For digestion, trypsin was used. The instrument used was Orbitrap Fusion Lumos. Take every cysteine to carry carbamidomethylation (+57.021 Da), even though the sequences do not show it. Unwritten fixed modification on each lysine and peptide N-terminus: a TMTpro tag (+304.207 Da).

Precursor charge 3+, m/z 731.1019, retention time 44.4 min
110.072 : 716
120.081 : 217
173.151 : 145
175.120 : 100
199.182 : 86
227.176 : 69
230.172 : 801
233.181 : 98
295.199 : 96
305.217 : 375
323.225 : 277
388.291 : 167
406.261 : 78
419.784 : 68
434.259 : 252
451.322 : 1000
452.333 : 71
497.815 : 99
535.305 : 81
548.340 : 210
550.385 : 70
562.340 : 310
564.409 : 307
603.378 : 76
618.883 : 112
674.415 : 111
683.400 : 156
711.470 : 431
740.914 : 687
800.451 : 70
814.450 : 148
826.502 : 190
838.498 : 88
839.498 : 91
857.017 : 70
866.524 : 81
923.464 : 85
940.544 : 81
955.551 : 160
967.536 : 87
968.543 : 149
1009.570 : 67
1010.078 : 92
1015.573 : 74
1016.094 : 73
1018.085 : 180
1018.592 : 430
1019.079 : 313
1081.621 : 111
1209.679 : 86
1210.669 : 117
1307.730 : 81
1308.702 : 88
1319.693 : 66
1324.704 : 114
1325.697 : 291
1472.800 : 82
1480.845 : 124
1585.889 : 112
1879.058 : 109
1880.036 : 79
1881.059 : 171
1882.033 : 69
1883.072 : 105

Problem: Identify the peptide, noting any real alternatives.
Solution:
1. EKQELEDFLK: 0.99

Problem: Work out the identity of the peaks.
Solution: y1+ at 451.322; b7++ at 740.914; y3+ at 711.470; whole tag at 305.217; b4++ at 562.340; y2+ at 564.409; b1+ at 434.259; imm. F at 120.081; y4+ at 826.502; y5+ at 955.551; b6++ at 683.400; b8++ at 814.450; b5++ at 618.883; b3++ at 497.815; y8-NH3+ at 1308.702; y8-H2O+ at 1307.730; a1+ at 406.261

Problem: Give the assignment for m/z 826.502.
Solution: The signal at m/z 826.502 is annotated y4+: the last 4 residues (DFLK), charge 1+.

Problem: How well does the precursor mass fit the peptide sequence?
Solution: Compared with the calculated m/z (731.0979), the error amounts to +5.5 ppm.